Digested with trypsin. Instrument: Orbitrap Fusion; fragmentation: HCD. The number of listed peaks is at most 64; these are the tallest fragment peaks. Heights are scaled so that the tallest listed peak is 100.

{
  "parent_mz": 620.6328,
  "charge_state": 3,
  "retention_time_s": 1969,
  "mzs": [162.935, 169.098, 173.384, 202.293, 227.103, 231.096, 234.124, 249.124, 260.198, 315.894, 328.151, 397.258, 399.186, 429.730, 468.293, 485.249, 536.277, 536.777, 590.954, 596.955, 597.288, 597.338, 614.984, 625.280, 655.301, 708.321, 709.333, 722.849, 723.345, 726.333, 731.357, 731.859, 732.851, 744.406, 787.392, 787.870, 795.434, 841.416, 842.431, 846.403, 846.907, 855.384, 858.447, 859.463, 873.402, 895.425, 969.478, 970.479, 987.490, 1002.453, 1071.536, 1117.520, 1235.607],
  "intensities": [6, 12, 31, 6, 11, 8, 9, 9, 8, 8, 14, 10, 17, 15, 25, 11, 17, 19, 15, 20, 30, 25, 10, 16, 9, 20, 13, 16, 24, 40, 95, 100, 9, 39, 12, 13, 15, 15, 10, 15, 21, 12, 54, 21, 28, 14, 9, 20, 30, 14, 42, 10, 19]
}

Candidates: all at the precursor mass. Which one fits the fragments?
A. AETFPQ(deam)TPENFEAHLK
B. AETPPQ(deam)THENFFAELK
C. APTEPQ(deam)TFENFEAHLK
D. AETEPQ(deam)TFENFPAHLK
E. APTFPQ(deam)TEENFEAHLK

C. Number of matched b and y ions: 10 for A, 6 for B, 17 for C, 3 for D and 12 for E.

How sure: probable
What each peak is:
731.859	y12++ isotope
731.357	y12++
858.447	y7+
726.333	b7+
744.406	y6+
987.490	y8+
597.288	a6+
873.402	b8+
597.338	y5+
468.293	y4+
723.345	y12-NH3++ isotope
846.907	y14++ isotope
708.321	b7-H2O+
970.479	y8-NH3+
596.955	y15+++
1235.607	y10+
399.186	b4+
722.849	y12-NH3++
625.280	b6+
846.403	y14++
841.416	y7-NH3+
429.730	y7++
1002.453	b9+
328.151	internal-PTE
855.384	b8-H2O+
169.098	b2+
485.249	y8-H2O++
227.103	internal-EP
397.258	y3+
1117.520	y9-NH3+
969.478	y8-H2O+
249.124	internal-TF
231.096	internal-TE
260.198	y2+